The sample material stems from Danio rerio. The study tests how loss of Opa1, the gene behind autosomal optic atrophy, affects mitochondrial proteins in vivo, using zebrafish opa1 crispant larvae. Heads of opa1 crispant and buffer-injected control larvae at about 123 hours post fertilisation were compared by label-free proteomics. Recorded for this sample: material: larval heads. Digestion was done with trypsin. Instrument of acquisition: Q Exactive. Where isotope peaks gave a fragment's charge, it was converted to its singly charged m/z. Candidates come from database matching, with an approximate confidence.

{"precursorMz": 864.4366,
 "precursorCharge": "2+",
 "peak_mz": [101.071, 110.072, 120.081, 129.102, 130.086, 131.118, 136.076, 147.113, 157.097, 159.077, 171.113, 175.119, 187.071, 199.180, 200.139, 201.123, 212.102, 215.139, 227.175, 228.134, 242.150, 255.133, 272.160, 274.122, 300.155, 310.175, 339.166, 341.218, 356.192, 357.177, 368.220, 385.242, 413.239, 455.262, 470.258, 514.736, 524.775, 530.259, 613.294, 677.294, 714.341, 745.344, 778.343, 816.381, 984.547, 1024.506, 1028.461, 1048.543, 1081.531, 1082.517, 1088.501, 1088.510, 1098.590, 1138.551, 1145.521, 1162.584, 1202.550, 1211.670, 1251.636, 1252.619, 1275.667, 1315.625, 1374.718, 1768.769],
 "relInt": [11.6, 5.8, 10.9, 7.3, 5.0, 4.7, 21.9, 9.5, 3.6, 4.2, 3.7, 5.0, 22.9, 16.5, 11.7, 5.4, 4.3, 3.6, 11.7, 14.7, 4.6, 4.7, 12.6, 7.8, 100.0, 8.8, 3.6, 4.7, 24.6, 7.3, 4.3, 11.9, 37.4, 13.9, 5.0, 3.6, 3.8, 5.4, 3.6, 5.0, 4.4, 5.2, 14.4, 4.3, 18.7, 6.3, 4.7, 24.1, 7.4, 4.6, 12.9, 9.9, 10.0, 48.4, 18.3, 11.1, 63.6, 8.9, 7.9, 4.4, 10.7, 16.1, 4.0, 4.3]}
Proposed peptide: GEILIGGPNVTM(ox)GYYK
Confidence: 99%
Modified residues: oxidation on M12
Intensity explained: 66%
Bonds covered: 11 of 15
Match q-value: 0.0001
Protein's organism: Danio rerio
Precursor neutral mass: 1726.859 Da
Residues whose order the peaks leave open: G1-E2, P8-V10, G13-Y14
Peak identities:
- y1-18, 129.102
- y1-17, 130.086
- imm. Y, 136.076
- y1, 147.113
- a2, 159.077
- internal IG, 171.113
- b2, 187.071
- internal IL-28, 199.180
- internal VT, 201.123
- internal PN, 212.102
- internal IL, 227.175
- internal IGG, 228.134
- a3, 272.160
- b3, 300.155
- y2, 310.175
- internal LIGG, 341.218
- a4, 385.242
- b4, 413.239
- y4, 530.259
- y5-64, 613.294
- y5, 677.294
- y6-64, 714.341
- y6, 778.343
- y9-64, 1024.506
- y10-64, 1081.531
- y9, 1088.510
- y11-64, 1138.551
- y10, 1145.521
- y11, 1202.550
- y12-64, 1251.636
- y12, 1315.625